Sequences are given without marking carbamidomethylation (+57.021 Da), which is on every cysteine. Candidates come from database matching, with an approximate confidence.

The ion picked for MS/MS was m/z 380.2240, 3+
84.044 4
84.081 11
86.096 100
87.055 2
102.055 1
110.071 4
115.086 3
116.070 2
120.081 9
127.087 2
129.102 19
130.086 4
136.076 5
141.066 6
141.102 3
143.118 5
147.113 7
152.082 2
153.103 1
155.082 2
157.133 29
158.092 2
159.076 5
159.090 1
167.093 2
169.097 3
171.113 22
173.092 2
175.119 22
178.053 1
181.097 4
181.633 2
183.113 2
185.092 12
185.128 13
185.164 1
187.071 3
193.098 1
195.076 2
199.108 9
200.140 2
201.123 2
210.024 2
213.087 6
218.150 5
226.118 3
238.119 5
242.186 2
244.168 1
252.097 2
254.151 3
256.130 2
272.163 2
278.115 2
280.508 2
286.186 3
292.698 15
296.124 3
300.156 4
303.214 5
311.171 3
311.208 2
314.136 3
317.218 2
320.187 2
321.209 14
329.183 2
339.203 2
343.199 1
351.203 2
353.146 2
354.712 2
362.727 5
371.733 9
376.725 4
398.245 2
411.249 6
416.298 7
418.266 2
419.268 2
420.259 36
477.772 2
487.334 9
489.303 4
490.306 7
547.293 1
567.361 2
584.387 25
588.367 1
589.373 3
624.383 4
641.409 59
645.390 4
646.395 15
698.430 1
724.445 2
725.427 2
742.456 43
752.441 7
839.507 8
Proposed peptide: LADPTGPALKR
Assignment confidence: 99%
PTMs: none; Calculated mass: 1137.6506 Da; Share of listed intensity explained: 76%; Bond coverage: 9 of 10; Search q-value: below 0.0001; From protein: Septin-9 (Septin9, Q80UG5); Position in protein: 19-29; Protein's organism: Mus musculus; Neutral mass: 1137.650 Da; Order taken from the database: L1-A2
Explained peaks:
K-NH3 immonium 84.081
L/I immonium 86.096
internal-GP-CO 127.087
internal-TG-H2O 141.066
internal-PA-CO 141.102
internal-GP 155.082
a2 157.133
y1-NH3 158.092
internal-TG 159.076
internal-PA 169.097
internal-PT-CO 171.113
y1 175.119
internal-PT-H2O 181.097
internal-DP-CO 185.092
b2 185.128
internal-AD 187.071
internal-PT 199.108
y3-NH3 2+ 200.140
internal-DP 213.087
internal-GPA 226.118
internal-PTG-H2O 238.119
internal-LK 242.186
y4 2+ 244.168
internal-PTG 256.130
a3 272.163
y8 3+ 280.508
y2-NH3 286.186
y5 2+ 292.698
internal-DPT-H2O 296.124
b3 300.156
y2 303.214
internal-DPT 314.136
y6 2+ 321.209
internal-GPAL 339.203
y7-H2O 2+ 362.727
y7 2+ 371.733
y8-H2O 2+ 411.249
y3 416.298
y8 2+ 420.259
y9 2+ 477.772
y4 487.334
y5-NH3 567.361
y5 584.387
y6-NH3 624.383
y6 641.409
y7-H2O 724.445
y7-NH3 725.427
y7 742.456
y8 839.507

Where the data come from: Derived from Mus musculus. Experimental condition: material: keratinocytes; genotype: Cre-inducible TurboID-MAP3K1 transgenic. Protease for the digest: trypsin. The fragmentation method was HCD, and the measurements were made on Orbitrap Eclipse.